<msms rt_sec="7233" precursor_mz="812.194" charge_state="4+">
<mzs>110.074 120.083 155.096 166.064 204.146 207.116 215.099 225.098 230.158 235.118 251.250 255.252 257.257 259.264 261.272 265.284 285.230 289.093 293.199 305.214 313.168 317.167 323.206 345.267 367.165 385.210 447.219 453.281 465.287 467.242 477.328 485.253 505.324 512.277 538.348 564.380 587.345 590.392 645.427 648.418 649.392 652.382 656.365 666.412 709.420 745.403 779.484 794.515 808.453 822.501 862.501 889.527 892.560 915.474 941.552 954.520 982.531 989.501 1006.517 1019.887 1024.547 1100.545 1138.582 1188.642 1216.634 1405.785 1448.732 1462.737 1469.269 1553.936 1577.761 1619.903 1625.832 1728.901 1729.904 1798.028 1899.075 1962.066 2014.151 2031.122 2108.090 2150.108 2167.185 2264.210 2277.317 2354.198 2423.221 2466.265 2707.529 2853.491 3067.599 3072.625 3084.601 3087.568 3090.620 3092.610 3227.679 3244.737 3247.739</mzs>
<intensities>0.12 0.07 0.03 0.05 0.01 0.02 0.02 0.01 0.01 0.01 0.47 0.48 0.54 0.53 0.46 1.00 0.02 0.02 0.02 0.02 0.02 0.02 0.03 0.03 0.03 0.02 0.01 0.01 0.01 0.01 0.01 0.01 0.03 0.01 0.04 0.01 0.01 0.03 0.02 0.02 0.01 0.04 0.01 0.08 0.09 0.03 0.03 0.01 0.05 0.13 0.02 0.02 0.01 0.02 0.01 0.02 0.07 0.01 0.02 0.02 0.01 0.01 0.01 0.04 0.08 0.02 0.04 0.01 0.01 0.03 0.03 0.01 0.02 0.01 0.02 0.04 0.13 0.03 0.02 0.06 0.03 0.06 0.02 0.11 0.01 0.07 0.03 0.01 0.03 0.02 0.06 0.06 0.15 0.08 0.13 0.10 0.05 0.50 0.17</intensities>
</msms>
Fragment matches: y2 (538.348), y3 (666.412), y4 (779.484), y8 (1553.936), y10 (1798.028), y11 (1899.075), y13 (2167.185), y14 (2264.210), b2 (505.324), b4 (709.420), b5 (822.501), b6 (982.531), b8 (1216.634), b10 (1448.732), b11 (1577.761), b15 (2354.198), y3-NH3 (649.392), y13-NH3 (2150.108), a2 (477.328), a8 (1188.642), H immonium (110.074), F immonium (120.083), cleaved tag (305.214)
Proposed peptides:
1. (+304.21)-SIFGIC(+57.02)PHMTEDNK(+304.21)DLIQSK(+304.21) (high, 99%)
Formula: C124[13C]21H236N30[15N]6O42S2
Monoisotopic mass: 3244.7406 Da
Explained intensity: 19%
Backbone bonds with an ion: 14 of 19
Peptide ends: one end was not made by the enzyme
Order taken from the database: S1-I2, F3-G4, N13-D15, S19-K20

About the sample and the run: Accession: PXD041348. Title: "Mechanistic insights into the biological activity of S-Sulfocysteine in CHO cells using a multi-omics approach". Organism: Cricetulus griseus. Recorded for this sample: run type: fraction series; strain: CHO-K1 GS; material: cells; extract: tryptic peptides, high pH reversed-phase fraction; fraction: fraction 4. The protease used was trypsin. Which instrument? timsTOF Pro.